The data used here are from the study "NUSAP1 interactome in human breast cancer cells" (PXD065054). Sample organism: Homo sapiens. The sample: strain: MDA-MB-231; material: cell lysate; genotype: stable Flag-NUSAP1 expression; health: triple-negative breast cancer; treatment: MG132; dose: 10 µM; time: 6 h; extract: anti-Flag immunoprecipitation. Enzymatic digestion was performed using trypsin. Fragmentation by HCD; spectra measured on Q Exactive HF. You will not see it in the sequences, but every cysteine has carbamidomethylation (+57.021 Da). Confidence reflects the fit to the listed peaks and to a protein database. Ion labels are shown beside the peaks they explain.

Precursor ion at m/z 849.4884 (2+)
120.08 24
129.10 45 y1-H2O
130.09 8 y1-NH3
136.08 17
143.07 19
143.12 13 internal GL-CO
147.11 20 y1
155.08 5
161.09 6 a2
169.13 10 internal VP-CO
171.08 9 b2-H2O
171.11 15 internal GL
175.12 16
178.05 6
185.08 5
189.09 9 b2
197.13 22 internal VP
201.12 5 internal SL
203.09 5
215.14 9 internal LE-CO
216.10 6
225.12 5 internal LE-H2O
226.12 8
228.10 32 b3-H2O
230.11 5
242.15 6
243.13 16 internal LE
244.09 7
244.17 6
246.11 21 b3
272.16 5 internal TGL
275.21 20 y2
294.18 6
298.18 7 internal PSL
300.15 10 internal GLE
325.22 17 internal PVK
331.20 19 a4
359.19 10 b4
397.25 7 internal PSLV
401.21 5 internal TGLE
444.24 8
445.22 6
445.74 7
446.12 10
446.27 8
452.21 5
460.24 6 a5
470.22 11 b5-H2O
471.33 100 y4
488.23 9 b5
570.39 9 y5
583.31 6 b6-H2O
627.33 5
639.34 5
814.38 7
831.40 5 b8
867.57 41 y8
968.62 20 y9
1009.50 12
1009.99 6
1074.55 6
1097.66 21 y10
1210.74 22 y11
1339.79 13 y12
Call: STGLELETPSLVPVKK, almost certain
Monoisotopic mass: 1696.9611 Da; Share of listed intensity explained: 73%; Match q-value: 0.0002; Protein's organism: Homo sapiens; Residues whose order the peaks leave open: S1-T2, P9-L11, P13-V14